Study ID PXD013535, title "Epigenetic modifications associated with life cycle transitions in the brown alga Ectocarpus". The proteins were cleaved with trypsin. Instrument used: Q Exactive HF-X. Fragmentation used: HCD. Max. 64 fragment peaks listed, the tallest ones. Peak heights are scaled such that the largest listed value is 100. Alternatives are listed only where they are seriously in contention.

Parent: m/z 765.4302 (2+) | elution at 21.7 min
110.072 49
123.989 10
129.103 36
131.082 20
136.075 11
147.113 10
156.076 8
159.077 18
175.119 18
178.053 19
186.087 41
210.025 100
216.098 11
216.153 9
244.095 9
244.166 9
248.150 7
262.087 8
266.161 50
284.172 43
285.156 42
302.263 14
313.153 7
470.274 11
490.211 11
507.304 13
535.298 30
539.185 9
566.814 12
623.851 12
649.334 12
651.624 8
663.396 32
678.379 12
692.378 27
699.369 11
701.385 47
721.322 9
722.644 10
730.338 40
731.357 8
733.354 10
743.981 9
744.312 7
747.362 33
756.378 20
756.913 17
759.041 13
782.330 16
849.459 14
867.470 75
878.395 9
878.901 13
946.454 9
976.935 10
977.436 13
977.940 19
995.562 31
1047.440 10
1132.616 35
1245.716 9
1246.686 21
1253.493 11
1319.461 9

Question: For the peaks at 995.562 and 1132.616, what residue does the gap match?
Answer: It works out to 137.054, which fits histidine (H) (residue mass 137.059).

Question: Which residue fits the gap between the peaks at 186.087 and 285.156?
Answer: Taking the difference yields 99.069, in agreement with valine (V), residue mass 99.068.

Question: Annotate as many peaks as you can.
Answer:
* 110.072 = Imm-H
* 129.103 = y1-H2O+
* 147.113 = y1+
* 186.087 = b2+
* 266.161 = y2-H2O+
* 284.172 = y2+
* 285.156 = b3+
* 470.274 = y4+
* 507.304 = a5+
* 535.298 = b5+
* 566.814 = y10++
* 623.851 = b12++
* 663.396 = b6+
* 692.378 = b13++
* 756.913 = parent-NH3++
* 849.459 = y8-H2O+
* 867.470 = y8+
* 995.562 = y9+
* 1132.616 = y10+
* 1245.716 = y11+
* 1246.686 = b12+

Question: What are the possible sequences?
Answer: GQVIHKPNSVSVHK (confidence 0.99)

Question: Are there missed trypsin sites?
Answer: There are none.

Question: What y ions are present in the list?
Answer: y1, y2, y4, y8, y9, y10 and y11.

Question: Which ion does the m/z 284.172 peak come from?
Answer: Identity of m/z 284.172: y2+ - the last 2 residues (HK), charge 1+.